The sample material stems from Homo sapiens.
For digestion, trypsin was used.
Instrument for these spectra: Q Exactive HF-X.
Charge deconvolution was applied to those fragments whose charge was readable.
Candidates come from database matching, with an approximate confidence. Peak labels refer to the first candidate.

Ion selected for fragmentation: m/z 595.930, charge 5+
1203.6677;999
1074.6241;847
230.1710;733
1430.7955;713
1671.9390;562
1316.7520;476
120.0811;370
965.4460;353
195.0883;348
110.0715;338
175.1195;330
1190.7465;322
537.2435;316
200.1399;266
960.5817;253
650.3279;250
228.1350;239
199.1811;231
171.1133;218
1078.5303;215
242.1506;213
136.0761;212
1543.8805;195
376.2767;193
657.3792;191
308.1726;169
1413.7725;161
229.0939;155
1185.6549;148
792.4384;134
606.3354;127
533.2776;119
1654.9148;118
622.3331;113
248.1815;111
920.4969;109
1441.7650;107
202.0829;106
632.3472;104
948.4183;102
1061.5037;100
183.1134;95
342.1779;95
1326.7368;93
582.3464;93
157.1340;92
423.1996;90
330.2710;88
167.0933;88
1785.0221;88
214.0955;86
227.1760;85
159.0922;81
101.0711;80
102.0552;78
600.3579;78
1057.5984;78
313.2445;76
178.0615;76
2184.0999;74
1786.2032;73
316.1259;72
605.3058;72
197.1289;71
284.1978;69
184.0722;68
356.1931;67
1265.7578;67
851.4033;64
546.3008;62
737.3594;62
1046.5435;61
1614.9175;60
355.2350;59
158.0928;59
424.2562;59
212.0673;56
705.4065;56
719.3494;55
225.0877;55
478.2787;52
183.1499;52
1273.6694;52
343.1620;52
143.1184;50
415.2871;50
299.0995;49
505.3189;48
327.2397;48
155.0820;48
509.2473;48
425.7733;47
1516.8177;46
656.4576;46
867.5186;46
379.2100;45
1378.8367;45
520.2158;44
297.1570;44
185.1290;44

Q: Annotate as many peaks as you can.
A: 175.1195 (y1+ +R); 546.3008 (y5+); 960.5817 (y7+ +GK(+229.16)); 1074.6241 (y8+ +N); 1203.6677 (y9+ +E); 1316.7520 (y10+ +I); 1430.7955 (y11+ +N); 1543.8805 (y12+ +I); 1614.9175 (y13+ +A); 1671.9390 (y14+ +G); 1785.0221 (y15+ +I); 195.0883 (b2+ +GH); 308.1726 (b3+ +L); 423.1996 (b4+ +D); 537.2435 (b5+ +N); 650.3279 (b6+ +I); 737.3594 (b7+ +S); 851.4033 (b8+ +N); 965.4460 (b9+ +N); 1078.5303 (b10+ +L); 158.0928 (y1-NH3+); 1057.5984 (y8-NH3+); 1185.6549 (y9-H2O+); 1413.7725 (y11-NH3+); 1654.9148 (y14-NH3+); 520.2158 (b5-NH3+); 719.3494 (b7-H2O+); 948.4183 (b9-NH3+); 1061.5037 (b10-NH3+); 167.0933 (a2+); 509.2473 (a5+); 622.3331 (a6+); 143.1184 (internal IG-CO); 157.1340 (internal AI-CO); 171.1133 (internal IG); 184.0722 (internal SN-H2O); 185.1290 (internal AI); 199.1811 (internal LL-CO); 200.1399 (internal NI-CO); 202.0829 (internal SN); 227.1760 (internal LL); 228.1350 (internal NI); 229.0939 (internal NN); 242.1506 (internal IGA); 284.1978 (internal LIG); 316.1259 (internal SNN); 342.1779 (internal NNL); 343.1620 (internal LDN); 355.2350 (internal LIGA); 356.1931 (internal GAIN); 415.2871 (internal GK(+229.16)); 102.0552 (immonium E); 110.0715 (immonium H); 230.1710 (intact tag)

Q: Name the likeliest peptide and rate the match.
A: GHLDNISNNLLIGAINIENGK(+229.16)ANSVR (0.99)

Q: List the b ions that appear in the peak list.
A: b2, b3, b4, b5, b6, b7, b8, b9 and b10.

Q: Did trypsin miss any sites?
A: 1; cleavage was missed after K21.

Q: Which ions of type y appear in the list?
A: y1, y5, y7, y8, y9, y10, y11, y12, y13, y14 and y15.